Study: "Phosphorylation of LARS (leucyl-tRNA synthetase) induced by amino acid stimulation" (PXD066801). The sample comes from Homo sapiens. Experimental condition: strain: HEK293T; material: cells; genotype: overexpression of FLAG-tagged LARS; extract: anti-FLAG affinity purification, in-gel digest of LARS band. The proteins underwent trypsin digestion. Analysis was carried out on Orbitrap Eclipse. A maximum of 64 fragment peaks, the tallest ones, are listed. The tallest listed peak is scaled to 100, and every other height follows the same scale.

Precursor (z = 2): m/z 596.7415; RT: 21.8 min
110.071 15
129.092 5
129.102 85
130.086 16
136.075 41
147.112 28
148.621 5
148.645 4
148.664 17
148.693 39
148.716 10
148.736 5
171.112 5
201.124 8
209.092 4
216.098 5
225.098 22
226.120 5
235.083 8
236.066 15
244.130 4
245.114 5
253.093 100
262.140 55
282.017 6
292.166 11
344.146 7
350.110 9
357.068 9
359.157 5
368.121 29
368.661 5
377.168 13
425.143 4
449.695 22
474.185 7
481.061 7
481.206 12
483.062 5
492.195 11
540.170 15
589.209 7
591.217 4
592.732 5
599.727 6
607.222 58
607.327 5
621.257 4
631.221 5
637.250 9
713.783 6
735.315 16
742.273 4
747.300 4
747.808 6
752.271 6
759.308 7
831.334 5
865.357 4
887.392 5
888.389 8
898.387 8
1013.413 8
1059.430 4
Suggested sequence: HSYPSEDDDK - 98%
Molecular formula: C49H69N13O22; Explained intensity: 35%; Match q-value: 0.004; Source protein: Chromobox protein homolog 1 (CBX1, P83916); Residues: 171-180; Protein's organism: Homo sapiens; Measured neutral mass: 1191.468 Da; Residues whose order the peaks leave open: H1-S2, Y3-E6
Ions assigned:
110.071: H immonium
129.102: y1-H2O
130.086: y1-NH3
136.075: Y immonium
147.112: y1
225.098: b2
244.130: y2-H2O
245.114: y2-NH3
262.140: y2
359.157: y3-H2O
377.168: y3
474.185: y4-H2O
492.195: y4